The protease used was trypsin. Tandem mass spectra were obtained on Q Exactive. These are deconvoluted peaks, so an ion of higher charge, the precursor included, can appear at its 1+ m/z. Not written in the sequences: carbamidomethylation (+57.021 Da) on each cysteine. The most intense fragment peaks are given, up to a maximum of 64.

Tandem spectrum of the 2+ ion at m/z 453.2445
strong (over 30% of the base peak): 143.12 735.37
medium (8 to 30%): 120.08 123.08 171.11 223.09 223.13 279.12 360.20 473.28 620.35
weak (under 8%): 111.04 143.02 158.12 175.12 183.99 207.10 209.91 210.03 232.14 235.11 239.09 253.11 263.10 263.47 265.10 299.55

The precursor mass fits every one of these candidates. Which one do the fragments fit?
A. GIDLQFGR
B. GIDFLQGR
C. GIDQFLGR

B
The b and y ions that match come to 5 for A, 7 for B and 5 for C.

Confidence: very strong
Fragment annotation: 175.12 is y1; 232.14 is y2; 360.20 is y3; 473.28 is y4; 620.35 is y5; 735.37 is y6; 171.11 is b2; 143.12 is a2; 235.11 is int(DF-CO); 263.10 is int(DF); 120.08 is imm(F)